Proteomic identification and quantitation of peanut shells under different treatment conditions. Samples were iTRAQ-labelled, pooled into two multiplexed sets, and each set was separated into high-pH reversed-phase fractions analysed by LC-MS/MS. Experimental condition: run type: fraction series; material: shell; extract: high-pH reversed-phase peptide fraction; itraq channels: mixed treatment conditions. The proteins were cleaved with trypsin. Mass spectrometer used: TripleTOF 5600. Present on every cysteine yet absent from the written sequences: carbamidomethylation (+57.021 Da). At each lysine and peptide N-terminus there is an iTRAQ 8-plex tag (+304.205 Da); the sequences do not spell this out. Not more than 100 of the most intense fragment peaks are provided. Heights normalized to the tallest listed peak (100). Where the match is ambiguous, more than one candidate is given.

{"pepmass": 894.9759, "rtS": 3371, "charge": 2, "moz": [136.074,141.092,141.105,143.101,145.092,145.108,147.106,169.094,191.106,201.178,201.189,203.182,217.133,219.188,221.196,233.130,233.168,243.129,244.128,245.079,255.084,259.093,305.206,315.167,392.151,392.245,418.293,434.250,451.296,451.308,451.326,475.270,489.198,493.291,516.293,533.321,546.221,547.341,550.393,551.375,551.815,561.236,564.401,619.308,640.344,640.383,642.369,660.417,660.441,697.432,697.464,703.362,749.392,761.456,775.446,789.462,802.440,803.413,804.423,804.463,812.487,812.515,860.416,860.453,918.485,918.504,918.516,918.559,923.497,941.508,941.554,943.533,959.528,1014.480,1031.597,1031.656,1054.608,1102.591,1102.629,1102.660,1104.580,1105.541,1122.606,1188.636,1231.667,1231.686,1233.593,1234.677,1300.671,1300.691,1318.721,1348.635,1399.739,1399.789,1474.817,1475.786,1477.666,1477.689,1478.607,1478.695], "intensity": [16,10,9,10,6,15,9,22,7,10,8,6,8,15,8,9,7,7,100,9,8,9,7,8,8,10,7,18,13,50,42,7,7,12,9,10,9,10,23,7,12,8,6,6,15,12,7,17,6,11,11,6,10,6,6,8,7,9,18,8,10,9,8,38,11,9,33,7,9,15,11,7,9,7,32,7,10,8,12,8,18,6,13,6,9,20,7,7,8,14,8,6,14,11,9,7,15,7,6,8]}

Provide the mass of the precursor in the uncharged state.
First m/z − 1.00728, then × 2: 1787.937 Da.

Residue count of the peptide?
It has 15 residues.

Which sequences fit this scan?
  ELLEELAESVGAPAG [0.99]

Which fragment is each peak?
244.128 y3; 315.167 y4; 434.250 b1; 547.341 b2; 660.417 b3; 789.462 b4; 918.504 b5; 1031.597 b6; 1102.629 b7; 1231.667 b8; 1300.691 b9-H2O; 1318.721 b9; 1399.739 b10-H2O; 1474.817 b11

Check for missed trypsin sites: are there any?
None present.

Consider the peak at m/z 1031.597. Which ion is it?
At m/z 1031.597: b6, corresponding to the first 6 residues (ELLEEL), charge 1+.

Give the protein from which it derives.
Prokaryotic-type class I peptide chain release factors domain-containing protein (Ahy_B06g080516, A0A444YIB1), residues 404 to 418 (other genes whose proteins hold it: 1).

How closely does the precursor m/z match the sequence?
Theoretical m/z = 894.9803, thus error = -4.9 ppm.